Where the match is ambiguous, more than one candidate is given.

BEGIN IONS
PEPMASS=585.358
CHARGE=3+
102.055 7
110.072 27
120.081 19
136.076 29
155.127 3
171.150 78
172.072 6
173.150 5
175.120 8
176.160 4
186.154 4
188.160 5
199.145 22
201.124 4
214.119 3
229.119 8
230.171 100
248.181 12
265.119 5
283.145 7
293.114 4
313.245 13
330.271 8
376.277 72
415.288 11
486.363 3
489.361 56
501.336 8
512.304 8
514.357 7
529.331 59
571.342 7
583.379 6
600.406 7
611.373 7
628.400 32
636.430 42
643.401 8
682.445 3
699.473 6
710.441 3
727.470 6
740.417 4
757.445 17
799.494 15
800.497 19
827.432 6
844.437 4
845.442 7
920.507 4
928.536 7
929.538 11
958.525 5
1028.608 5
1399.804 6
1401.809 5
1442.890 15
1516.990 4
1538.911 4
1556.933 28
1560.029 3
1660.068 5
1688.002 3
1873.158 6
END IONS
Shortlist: {"VVNGK[TMT6plex]VEYFLK[TMT6plex]": "99%"}
PTMs: a TMT 6/10/11-plex tag on K5 and a TMT 6/10/11-plex tag on K11 | Elemental formula: C78[13C]8H138N16[15N]2O20 | Monoisotopic mass: 1753.0544 Da | Intensity explained: 62% | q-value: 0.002 | Protein match: Chromobox protein homolog 3 (CBX3, Q13185) | Protein positions: 40-50 | Observed mass: 1753.052 Da | Order not fixed by the main ion series: N3-K5
Peak identities:
- imm. E, 102.055
- imm. F, 120.081
- imm. Y, 136.076
- a(2), 171.150
- b(2), 199.145
- tag ion, 230.171
- y(1), 376.277
- y(2), 489.361
- int. GK[TMT6plex]V, 514.357
- int. NGK[TMT6plex], 529.331
- int. VNGK[TMT6plex], 628.400
- y(3), 636.430
- int. GK[TMT6plex]VE, 643.401
- a(5), 699.473
- b(5)-NH3, 710.441
- b(5), 727.470
- y(4), 799.494
- y(5), 928.536
- y(9)-NH3, 1538.911

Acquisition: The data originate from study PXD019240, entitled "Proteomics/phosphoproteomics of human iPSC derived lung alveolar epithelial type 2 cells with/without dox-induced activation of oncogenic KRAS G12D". The sample derives from Homo sapiens. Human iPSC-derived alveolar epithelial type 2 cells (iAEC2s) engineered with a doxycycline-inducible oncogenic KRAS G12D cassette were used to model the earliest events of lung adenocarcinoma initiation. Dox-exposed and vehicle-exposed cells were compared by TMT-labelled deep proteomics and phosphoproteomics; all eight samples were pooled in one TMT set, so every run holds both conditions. Experimental condition: strain: iPSC line with NKX2-1 GFP and SFTPC tdTomato reporters; material: iPSC-derived alveolar epithelial type 2 cells; genotype: doxycycline-inducible KRAS G12D in AAVS1; extract: whole proteome; tmt mix: doxycycline vs vehicle. Proteolysis was carried out with trypsin. Instrument of acquisition: Q Exactive HF-X. These are deconvoluted peaks, so an ion of higher charge, the precursor included, can appear at its 1+ m/z.